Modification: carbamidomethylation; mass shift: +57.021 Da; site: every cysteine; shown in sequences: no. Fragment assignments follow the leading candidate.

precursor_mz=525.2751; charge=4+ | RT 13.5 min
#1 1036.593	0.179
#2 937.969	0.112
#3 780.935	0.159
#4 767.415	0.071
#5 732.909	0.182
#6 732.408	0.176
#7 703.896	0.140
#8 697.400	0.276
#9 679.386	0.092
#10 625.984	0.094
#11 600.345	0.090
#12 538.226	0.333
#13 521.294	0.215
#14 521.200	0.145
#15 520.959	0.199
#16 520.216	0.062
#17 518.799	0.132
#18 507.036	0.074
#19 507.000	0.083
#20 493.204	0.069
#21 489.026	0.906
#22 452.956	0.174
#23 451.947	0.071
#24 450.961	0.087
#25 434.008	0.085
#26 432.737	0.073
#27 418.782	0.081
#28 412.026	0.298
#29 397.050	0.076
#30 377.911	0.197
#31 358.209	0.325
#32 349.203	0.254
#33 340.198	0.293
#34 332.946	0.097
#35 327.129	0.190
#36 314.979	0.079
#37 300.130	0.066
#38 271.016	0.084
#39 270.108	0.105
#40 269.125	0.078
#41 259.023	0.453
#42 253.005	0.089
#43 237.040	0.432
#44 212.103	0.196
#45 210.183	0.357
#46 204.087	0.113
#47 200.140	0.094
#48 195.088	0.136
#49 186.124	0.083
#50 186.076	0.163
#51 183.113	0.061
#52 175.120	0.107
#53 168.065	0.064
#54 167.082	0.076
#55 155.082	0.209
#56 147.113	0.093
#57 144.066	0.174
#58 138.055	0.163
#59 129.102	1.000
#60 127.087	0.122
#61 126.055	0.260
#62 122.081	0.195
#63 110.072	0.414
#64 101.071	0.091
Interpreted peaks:
147.113,y1 +K
358.209,y4 +PGG
600.345,y7 +GGK
697.400,y8 +P
349.203,y8++
1036.593,y12
518.799,y12++
703.896,y17++
732.408,y18++ +G
780.935,y19++ +P
520.959,y19+++
155.082,b2 +PG
270.108,b3 +D
327.129,b4 +G
538.226,b6 +PN
129.102,y1-H2O
186.124,y2-H2O
340.198,y4-H2O
520.216,b6-H2O
521.200,b6-NH3
127.087,a2
212.103,int PGG
269.125,int GPN
521.294,y19+++ iso1
732.909,y18++ iso1
Best match: PGDGPNPGGGGAKPGGKPGGKPGGK
Certainty: probable
Runners-up: nothing close
Error: -0.1 ppm; Bonds covered: 11 of 24; Species: Macrostomum lignano; Residues whose order the peaks leave open: P1-G2, P5-N6, G9-K13, P14-K17, G19-K21, P22-G24

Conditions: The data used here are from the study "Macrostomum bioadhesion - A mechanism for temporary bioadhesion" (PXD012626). The biological source of the sample is Macrostomum lignano. Recorded for this sample: strain: DV1. Cleaved with trypsin. Peptides were fragmented with HCD and the spectra were recorded on Q Exactive.